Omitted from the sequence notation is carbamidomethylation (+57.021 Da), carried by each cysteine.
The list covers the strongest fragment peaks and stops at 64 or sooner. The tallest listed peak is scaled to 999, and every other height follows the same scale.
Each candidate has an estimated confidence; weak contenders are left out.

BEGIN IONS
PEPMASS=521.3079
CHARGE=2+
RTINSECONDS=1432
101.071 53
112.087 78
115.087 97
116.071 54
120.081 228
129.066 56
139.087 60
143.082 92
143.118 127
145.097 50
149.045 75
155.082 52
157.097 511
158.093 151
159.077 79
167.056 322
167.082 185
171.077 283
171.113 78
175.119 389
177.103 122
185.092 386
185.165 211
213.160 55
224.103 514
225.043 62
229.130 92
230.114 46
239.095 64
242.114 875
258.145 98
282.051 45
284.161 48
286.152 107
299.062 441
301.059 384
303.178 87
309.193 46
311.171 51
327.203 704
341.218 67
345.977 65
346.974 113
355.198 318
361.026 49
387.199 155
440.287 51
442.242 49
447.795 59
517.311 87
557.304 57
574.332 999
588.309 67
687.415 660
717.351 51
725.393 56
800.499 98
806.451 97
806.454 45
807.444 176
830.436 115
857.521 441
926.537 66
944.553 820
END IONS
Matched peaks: y6 at 574.332, b3 at 242.114, y10 at 944.553, a4 at 327.203, y7 at 687.415, b3-H2O at 224.103, a2 at 157.097, y9 at 857.521, y1 at 175.119, b2 at 185.092, b4 at 355.198, b2-H2O at 167.082, y4-NH3 at 387.199, y1-NH3 at 158.093, internal GL-CO at 143.118, y3-NH3 at 286.152, internal SGL at 258.145, y8 at 800.499, y2-NH3 at 229.130, y5 at 517.311, y3 at 303.178, internal TG at 159.077, immonium R-NH3 at 112.087, internal GL at 171.113, internal GLIG at 341.218, y10-H2O at 926.537, y6-NH3 at 557.304, internal GA at 129.066, internal GA-CO at 101.071, internal TGA at 230.114
Candidate peptides:
#1 PSGLIGITGAR (confidence 99%)
PTMs: none; Chemical formula: C45H80N14O14; Precursor error: +3.3 ppm; Share of listed intensity explained: 69%; Bonds covered: 8 of 10; From protein: Collagen type III alpha 1 chain (COL3A1, A0A9L0T3T3); Protein positions: 943-953; Cleavage: one end was not made by the enzyme

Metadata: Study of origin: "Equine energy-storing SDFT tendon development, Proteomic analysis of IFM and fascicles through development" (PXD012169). Organism of origin: Equus caballus. Proteolysis: trypsin. The instrument used was Q Exactive.